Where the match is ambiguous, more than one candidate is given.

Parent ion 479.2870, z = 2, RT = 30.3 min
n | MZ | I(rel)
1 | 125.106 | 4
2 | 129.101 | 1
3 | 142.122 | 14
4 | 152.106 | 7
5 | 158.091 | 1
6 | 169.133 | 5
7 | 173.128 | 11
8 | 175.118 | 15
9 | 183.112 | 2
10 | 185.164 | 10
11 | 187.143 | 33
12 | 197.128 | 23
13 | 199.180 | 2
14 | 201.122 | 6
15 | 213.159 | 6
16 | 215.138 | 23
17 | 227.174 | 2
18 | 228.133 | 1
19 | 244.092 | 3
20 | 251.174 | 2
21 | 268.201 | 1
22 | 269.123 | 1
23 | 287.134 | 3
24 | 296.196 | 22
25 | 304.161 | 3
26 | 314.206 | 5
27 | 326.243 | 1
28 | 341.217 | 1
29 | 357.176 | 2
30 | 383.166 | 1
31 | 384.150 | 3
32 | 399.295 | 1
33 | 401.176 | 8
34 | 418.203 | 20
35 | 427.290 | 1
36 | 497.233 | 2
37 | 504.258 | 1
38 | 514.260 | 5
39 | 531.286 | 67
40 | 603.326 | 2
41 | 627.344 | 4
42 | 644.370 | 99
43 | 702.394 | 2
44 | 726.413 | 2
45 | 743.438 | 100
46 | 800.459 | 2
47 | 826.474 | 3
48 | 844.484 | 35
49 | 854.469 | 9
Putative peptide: LTVLLNER
Confidence in the match: near certain, 99%
Molecular formula: C42H76N12O13; Intensity explained: 90%; Cleavages seen: 7 of 7; Protein: Tagaturonate reductase (Fjoh_4259, A5FC00); Protein's organism: Flavobacterium johnsoniae; Order not fixed by the main ion series: none
Ion assignments:
158.091 → y1-NH3
173.128 → TV-CO internal
175.118 → y1
183.112 → TV-H2O internal
185.164 → VL-CO internal
187.143 → a2
197.128 → b2-H2O
199.180 → LL-CO internal
201.122 → TV internal
213.159 → VL internal
215.138 → b2
227.174 → LL internal
228.133 → LN internal
244.092 → NE internal
287.134 → y2-NH3
296.196 → b3-H2O
304.161 → y2
314.206 → b3
326.243 → VLL internal
341.217 → LLN internal
357.176 → LNE internal
399.295 → a4
401.176 → y3-NH3
418.203 → y3
427.290 → b4
514.260 → y4-NH3
531.286 → y4
627.344 → y5-NH3
644.370 → y5
726.413 → y6-NH3
743.438 → y6
826.474 → y7-H2O
844.484 → y7

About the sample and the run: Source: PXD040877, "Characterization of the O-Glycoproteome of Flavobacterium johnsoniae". The biological material was derived from Flavobacterium johnsoniae UW101. Sample details: strain: UW101; material: soluble fraction; extract: SDS-PAGE gel bands, trypsin digest. Enzyme: trypsin. Data were collected on Orbitrap Fusion Lumos.